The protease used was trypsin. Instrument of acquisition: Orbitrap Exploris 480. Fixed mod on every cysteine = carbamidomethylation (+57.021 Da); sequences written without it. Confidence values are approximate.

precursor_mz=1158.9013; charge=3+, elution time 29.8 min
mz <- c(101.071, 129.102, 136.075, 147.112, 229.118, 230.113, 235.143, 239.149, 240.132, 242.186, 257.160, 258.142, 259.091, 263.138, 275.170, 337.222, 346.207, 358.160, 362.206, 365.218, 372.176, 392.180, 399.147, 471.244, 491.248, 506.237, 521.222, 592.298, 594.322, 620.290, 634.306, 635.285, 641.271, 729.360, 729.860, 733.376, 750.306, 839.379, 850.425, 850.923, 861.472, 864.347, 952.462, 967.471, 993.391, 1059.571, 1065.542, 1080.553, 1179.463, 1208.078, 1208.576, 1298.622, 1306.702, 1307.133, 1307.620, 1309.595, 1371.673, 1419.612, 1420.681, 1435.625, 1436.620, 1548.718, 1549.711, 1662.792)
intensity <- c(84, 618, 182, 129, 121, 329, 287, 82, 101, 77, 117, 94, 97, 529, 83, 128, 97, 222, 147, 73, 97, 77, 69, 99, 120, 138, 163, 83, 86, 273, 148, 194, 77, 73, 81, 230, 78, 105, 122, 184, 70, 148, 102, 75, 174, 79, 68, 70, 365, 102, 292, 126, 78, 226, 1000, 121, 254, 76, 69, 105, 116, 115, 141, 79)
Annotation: 147.112 -> y1 | 275.170 -> y2 | 346.207 -> y3 | 506.237 -> y4 | 635.285 -> y5 | 750.306 -> y6 | 864.347 -> y7 | 993.391 -> y8 | 1179.463 -> y9 | 1436.620 -> y11 | 1662.792 -> y13 | 1208.576 -> y20^2+ | 1307.620 -> y22^2+ | 1371.673 -> y23^2+ | 263.138 -> b2 | 362.206 -> b3 | 491.248 -> b4 | 620.290 -> b5 | 733.376 -> b6 | 861.472 -> b7 | 1059.571 -> b9 | 729.360 -> b13^2+ | 850.425 -> b15^2+ | 129.102 -> y1-H2O | 257.160 -> y2-H2O | 258.142 -> y2-NH3 | 1298.622 -> y22-H2O^2+ | 235.143 -> a2 | 592.298 -> a5 | 229.118 -> int. VE | 242.186 -> int. LK | 259.091 -> int. EE | 358.160 -> int. VEE | 372.176 -> int. EEL | 392.180 -> int. YVE | 399.147 -> int. PEGD | 471.244 -> int. VEEL | 521.222 -> int. YVEE | 101.071 -> Imm-Q | 136.075 -> Imm-Y | 729.860 -> b13^2+ iso1 | 850.923 -> b15^2+ iso1
Call: VYVEELKPTPEGDLEILLQ(deam)KWENDECAQK, probability 0.75
Observed mass: 3473.682 Da